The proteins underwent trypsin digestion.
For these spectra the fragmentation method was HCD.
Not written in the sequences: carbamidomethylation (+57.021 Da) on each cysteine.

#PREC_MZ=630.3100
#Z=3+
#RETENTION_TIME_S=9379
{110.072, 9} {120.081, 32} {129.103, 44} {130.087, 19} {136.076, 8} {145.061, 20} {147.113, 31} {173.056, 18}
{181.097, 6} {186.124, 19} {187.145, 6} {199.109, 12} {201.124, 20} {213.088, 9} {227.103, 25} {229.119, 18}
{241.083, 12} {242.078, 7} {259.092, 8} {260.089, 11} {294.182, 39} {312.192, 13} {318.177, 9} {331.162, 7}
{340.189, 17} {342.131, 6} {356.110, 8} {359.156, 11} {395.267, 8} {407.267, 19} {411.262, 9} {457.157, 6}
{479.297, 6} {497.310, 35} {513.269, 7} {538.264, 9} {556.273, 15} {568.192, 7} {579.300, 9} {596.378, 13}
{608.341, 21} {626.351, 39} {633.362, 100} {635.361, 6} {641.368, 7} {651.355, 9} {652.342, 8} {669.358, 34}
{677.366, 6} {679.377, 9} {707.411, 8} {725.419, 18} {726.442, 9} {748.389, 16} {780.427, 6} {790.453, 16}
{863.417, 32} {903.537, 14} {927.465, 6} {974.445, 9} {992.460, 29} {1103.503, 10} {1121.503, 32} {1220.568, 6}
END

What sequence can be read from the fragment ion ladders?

The neutral mass of the precursor (m/z 630.3100, 3+) is 1887.908 Da.

The y ions, taken from the C-terminus, build up from water plus a proton (19.018):
y1 147.113: +128.095 = K
y2 294.182: +147.069 = F
y3 407.267: +113.085 = L/I
y5 633.362: +226.095 = possibly E + P
y6 748.389: +115.027 = D
y7 863.417: +115.028 = D
y8 992.460: +129.043 = E
y9 1121.503: +129.043 = E
y10 1220.568: +99.065 = V
What remains between the final y ion and the whole peptide (MH+)? 668.35 = an open gap

b series | from N-terminus | start H+ (1.007):
b ion 173.056: +172.049 = possibly D + G
b ion 556.273: +383.217 = an open gap
b ion 669.358: +113.085 = L/I

Together the steps give <172.049><383.217>LVEEDD<226.095>LFK, with each open stretch written as its mass. L is written for L/I.

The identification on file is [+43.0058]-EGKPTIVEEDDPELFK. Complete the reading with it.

[+43.0058]-E accounts for the 172.049 gap (calc. 172.048).
GKPT accounts for the 383.217 gap (calc. 383.217).
PE accounts for the 226.095 gap (calc. 226.095).
Its calculated mass is 1887.910 Da, and the precursor gives 1887.908.

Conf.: very strong, 99%
Interpreted peaks:
120.08	imm. F
129.10	y1-H2O
130.09	y1-NH3
145.06	a1
147.11	y1
173.06	b1
181.10	int(PT-H2O)
186.12	int(GK)
199.11	int(PT)
201.12	int(VE-CO)
213.09	int(DP)
227.10	int(PE)
229.12	int(VE)
241.08	int(EE-H2O)
259.09	int(EE)
294.18	y2
312.19	int(PTI)
340.19	int(PEL)
342.13	int(DPE)
407.27	y3
411.26	int(PTIV)
457.16	int(EDDP)
538.26	b5-H2O
556.27	b5
633.36	y5
641.37	a6
669.36	b6
748.39	y6
863.42	y7
974.45	y8-H2O
992.46	y8
1121.50	y9
1220.57	y10